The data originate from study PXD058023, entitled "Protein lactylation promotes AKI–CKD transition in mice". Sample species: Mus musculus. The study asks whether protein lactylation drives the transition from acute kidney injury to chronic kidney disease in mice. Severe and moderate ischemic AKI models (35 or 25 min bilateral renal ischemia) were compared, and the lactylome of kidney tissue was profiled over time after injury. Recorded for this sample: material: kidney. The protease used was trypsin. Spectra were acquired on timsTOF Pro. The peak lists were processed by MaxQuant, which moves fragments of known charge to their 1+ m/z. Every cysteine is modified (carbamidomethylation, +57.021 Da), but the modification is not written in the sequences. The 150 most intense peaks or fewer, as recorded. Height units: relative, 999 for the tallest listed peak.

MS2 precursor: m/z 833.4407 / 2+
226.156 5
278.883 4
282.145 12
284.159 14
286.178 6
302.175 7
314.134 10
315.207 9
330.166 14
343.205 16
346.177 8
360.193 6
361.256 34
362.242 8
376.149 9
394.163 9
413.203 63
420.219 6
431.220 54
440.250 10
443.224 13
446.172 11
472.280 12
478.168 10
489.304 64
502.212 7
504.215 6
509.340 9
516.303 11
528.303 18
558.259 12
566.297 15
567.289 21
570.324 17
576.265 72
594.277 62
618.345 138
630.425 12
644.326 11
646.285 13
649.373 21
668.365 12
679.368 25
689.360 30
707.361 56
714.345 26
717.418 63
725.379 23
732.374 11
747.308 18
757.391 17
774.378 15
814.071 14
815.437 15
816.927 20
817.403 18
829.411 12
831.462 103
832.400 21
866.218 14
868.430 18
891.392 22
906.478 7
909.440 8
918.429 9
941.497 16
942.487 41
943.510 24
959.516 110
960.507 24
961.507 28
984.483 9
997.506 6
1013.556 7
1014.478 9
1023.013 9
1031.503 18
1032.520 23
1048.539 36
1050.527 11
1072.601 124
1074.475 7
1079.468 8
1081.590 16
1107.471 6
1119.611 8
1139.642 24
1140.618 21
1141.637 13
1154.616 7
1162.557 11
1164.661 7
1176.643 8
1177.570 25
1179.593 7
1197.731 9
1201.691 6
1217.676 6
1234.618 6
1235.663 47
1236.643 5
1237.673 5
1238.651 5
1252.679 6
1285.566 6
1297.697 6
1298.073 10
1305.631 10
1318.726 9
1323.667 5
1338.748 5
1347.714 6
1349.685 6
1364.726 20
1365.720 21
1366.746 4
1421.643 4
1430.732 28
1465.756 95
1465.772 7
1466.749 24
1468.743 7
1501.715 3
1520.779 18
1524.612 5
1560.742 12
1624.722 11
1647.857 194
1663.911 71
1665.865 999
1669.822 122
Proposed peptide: SLTEYLQNVEQK[hydroxyisobutyryl]K 90%
PTMs: hydroxyisobutyrylation on K12
Chemical formula: C73H120N18O26
Precursor mass error: +2.8 ppm
Share of listed intensity explained: 60%
Bonds covered: 10 of 12
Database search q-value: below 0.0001
Protein: Kinesin-1 heavy chain (Kif5b, Q61768)
Marked peaks: 284.16 b3-H2O+ | 302.18 b3+ | 376.15 int. TEY-H2O | 394.16 int. TEY | 413.20 b4-H2O+ | 431.22 b4+ | 472.28 y3-NH3+ | 489.30 y3+ | 576.27 b5-H2O+ | 594.28 b5+ | 618.35 y4+ | 679.37 a6+ | 689.36 b6-H2O+ | 707.36 b6+ | 717.42 y5+ | 817.40 b7-H2O+ | 831.46 y6+ | 941.50 y7-H2O+ | 942.49 y7-NH3+ | 959.52 y7+ | 1031.50 b9-NH3+ | 1048.54 b9+ | 1072.60 y8+ | 1177.57 b10+ | 1235.66 y9+ | 1305.63 b11+ | 1465.76 y11+ | 1466.75 y11+ M+1 | 1665.87 precursor+